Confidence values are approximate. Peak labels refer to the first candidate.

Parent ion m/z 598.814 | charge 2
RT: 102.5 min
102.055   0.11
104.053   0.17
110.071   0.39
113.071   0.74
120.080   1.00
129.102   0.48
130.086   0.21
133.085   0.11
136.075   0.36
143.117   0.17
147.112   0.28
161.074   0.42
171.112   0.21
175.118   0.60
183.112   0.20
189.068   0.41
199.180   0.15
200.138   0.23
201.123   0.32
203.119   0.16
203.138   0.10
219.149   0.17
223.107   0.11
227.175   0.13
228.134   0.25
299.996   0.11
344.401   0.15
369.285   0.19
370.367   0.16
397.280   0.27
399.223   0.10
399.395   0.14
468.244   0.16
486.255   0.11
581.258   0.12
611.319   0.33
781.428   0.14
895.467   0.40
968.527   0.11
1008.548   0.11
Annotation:
104.053,imm. M
120.080,imm. F
129.102,y(1)-H2O+
130.086,y(1)-NH3+
147.112,y(1)+
161.074,a(2)+
189.068,b(2)+
611.319,y(5)+
781.428,y(7)+
895.467,y(8)+
1008.548,y(9)+
Possible identities:
* GMINAVSFMVK (confidence 0.99)
Modifications: none | Theoretical neutral mass: 1195.6093 Da | Explained intensity: 39% | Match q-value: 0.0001 | Protein: Large ribosomal subunit protein uL30 (rpmD, P0AG53) | Position in protein: 46-56 | Order not fixed by the main ion series: G1-M2, A5-V6, S7-V10

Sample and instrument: Sample conditions: material: cell-free expression reaction (PURE system); time: 16 h at 37 °C; extract: tryptic digest. The digestion used trypsin. Instrument for these spectra: Q Exactive.